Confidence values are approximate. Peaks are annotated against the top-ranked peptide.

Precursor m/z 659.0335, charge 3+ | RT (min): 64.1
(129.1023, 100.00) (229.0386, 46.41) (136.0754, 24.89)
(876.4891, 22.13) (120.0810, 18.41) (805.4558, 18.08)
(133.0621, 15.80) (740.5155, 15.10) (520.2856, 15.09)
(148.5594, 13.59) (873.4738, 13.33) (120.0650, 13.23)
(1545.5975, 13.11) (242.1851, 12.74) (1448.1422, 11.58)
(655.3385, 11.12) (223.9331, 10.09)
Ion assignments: 120.0810 [imm F], 520.2856 [y4], 805.4558 [y7], 873.4738 [y16++], 876.4891 [y8]
Putative peptide: KTVAELEAEKAATITPFR (60%); else another sequence or form (40%)
Observed mass: 1974.079 Da

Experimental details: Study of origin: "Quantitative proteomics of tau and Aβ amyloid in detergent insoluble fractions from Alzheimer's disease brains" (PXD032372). The analysed material came from Homo sapiens. The sample: material: frontal cortex; clinical group: Alzheimer's disease. Digestion enzyme: Lys-N. The measurements used Orbitrap Eclipse as the mass spectrometer and HCD for fragmentation.